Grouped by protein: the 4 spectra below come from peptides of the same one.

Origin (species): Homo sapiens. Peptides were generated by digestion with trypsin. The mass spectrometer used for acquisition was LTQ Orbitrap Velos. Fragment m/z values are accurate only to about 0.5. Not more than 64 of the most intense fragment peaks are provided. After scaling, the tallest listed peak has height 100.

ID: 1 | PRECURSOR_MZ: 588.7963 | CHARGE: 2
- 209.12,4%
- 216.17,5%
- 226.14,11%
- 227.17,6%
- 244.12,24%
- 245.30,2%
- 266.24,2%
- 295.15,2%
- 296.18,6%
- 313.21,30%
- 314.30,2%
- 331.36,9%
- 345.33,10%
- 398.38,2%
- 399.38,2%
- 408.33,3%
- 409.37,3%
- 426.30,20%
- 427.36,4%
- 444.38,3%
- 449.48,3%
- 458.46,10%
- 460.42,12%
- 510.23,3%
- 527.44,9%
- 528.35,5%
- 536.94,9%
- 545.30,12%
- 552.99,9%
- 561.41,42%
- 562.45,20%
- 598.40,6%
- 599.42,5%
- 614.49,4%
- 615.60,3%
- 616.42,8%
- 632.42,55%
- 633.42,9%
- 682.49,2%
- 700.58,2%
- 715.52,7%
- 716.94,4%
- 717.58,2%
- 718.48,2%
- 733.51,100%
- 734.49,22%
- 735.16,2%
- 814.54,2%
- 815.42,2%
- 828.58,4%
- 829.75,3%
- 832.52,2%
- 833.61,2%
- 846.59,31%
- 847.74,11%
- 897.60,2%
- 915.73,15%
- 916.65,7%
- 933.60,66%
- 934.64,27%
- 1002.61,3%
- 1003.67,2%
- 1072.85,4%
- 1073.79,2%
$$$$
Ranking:
1) NESLTATDGLR (prob. 0.99)
Peaks accounted for: y7 = 733.51, y9 = 933.60, y6 = 632.42, y5 = 561.41, y8 = 846.59, b3-H2O = 313.21, y9 M+1 = 934.64, b2 = 244.12, y7 M+1 = 734.49, b4-H2O = 426.30, y5 M+1 = 562.45, b5 = 545.30, y4 = 460.42, y8 M+1 = 847.74, b2-H2O = 226.14, y3 = 345.33, y9-H2O++ = 458.46, y6 M+1 = 633.42, b5-H2O = 527.44, b3 = 331.36, b6 = 616.42, y7-H2O = 715.52, b6-H2O = 598.40, a2 = 216.17, y8-H2O = 828.58, y6-H2O = 614.49, b4 = 444.38, b10 = 1002.61, b8 = 832.52, b8-H2O = 814.54

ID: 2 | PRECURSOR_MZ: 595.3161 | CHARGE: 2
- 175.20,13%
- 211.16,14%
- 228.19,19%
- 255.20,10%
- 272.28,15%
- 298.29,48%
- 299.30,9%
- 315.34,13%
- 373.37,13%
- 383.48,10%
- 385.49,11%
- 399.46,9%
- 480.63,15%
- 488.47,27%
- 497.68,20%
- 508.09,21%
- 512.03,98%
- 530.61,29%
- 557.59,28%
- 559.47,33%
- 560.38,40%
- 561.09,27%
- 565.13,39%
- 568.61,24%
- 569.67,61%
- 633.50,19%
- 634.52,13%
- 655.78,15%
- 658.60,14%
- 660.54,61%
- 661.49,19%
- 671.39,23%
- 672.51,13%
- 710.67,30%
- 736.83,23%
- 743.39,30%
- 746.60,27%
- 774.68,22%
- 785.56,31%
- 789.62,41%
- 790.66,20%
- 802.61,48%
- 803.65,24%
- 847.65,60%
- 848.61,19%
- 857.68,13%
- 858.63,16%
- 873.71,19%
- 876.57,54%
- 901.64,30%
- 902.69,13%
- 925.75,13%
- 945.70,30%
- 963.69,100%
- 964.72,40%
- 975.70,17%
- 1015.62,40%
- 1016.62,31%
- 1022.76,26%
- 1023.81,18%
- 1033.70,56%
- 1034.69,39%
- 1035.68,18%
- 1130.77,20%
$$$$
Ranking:
1) RWTLGGMVNR (prob. 0.99)
Peaks accounted for: y8 = 847.65, y9 = 1033.70, b7 = 802.61, b9 = 1015.62, y9 M+1 = 1034.69, b7-NH3 = 785.56, b9 M+1 = 1016.62, b8 = 901.64, b4 = 557.59, y7 = 746.60, b7 M+1 = 803.65, b6 = 671.39, y8 M+1 = 848.61, y6 = 633.50, y2-NH3 = 272.28, a2 = 315.34, y1 = 175.20, b8 M+1 = 902.69, b6 M+1 = 672.51

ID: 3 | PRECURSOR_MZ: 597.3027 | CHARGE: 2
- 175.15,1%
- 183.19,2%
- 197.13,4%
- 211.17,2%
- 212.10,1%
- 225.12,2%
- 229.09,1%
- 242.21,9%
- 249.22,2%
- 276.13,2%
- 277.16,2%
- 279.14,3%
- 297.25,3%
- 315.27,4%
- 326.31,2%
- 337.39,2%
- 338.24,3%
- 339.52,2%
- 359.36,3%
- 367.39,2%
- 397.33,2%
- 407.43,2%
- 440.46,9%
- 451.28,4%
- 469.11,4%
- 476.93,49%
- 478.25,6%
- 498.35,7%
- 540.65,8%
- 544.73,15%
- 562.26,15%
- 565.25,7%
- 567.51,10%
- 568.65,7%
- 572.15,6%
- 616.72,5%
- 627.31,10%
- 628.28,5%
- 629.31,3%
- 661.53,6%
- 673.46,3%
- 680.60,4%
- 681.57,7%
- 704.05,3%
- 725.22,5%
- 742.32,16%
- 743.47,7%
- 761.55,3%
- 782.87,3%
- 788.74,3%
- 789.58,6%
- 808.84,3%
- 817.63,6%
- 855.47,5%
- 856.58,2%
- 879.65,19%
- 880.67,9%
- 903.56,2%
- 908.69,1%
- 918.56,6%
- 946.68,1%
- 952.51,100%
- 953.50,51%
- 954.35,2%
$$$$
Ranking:
1) LKPIDEYC(+57.02)R (prob. 0.99)
Peaks accounted for: y7 = 952.51, y7 M+1 = 953.50, y7++ = 476.93, y5 = 742.32, y4 = 627.31, b5 = 567.51, b2 = 242.21, y3 = 498.35, y5 M+1 = 743.47, y6 = 855.47, y4 M+1 = 628.28, y6 M+1 = 856.58, y1 = 175.15

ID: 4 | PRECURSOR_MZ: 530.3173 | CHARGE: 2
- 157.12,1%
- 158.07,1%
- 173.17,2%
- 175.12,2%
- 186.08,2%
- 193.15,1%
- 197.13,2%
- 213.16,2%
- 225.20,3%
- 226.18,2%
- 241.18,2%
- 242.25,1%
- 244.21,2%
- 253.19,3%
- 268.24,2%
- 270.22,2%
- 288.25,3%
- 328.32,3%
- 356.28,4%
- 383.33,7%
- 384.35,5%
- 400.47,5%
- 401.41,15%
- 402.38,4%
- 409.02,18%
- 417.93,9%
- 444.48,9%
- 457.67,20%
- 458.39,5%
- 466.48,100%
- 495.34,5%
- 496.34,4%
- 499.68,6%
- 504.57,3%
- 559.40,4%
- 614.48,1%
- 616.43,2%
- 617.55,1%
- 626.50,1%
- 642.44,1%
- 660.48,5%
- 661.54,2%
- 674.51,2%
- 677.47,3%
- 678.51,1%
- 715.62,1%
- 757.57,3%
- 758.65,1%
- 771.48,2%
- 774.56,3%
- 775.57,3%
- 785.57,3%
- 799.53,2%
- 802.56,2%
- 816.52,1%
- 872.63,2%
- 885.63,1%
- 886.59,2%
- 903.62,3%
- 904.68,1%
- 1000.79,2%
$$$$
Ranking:
1) RTSTLTRPK (prob. 0.99)
Peaks accounted for: b8++ = 457.67, b7++ = 409.02, y3-NH3 = 383.33, y3 = 400.47, b6 = 660.48, b5 = 559.40, b3-NH3 = 328.32, y8 = 903.62, y7-NH3 = 785.57, b7-NH3 = 799.53, b6 M+1 = 661.54, y8 M+1 = 904.68

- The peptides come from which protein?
  SH3 and PX domain-containing protein 2A (SH3PXD2A, Q5TCZ1).

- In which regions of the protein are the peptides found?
  LKPIDEYCR (94-102), RWTLGGMVNR (254-263), RTSTLTRPK (513-521), NESLTATDGLR (1000-1010).

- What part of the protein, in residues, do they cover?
  39 of 1133 amino acid residues (3%).